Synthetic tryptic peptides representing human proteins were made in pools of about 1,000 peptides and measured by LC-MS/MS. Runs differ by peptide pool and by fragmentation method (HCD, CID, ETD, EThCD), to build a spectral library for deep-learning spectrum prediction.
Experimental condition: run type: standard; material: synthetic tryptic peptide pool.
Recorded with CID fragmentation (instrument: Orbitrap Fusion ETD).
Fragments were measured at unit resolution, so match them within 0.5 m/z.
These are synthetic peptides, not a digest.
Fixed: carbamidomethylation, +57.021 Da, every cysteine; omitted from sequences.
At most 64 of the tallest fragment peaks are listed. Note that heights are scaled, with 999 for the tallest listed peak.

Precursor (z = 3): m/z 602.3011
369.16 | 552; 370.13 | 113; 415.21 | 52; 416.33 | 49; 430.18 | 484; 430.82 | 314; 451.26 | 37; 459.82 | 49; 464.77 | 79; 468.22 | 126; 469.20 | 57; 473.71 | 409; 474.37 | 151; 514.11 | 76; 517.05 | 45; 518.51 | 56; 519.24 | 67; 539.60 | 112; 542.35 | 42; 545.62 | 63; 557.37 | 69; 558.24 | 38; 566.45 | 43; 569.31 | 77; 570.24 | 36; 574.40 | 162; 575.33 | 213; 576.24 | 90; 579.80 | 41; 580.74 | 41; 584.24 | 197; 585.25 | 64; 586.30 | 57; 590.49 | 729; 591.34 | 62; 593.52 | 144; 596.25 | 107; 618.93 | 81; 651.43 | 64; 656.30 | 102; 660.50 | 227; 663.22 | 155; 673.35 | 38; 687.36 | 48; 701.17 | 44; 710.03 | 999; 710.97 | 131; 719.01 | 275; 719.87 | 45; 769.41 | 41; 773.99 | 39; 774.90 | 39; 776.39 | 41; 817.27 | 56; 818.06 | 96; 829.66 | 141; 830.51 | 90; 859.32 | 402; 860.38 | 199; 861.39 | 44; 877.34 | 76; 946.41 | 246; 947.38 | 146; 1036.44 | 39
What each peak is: 369.16: y3; 370.13: y3 iso1; 451.26: y4-NH3; 468.22: y4; 569.31: y5; 570.24: y5 iso1; 575.33: b10++; 596.25: prec-H2O+++; 618.93: b11++; 656.30: y6; 660.50: b12-H2O++; 673.35: b6; 710.03: b13-H2O++; 719.01: b13++; 769.41: y7; 1036.44: b9
Peptide: HAYGEDTYVISTVPPR
Confidence in the match: 99%
PTMs: none; Calculated monoisotopic mass: 1803.8792 Da; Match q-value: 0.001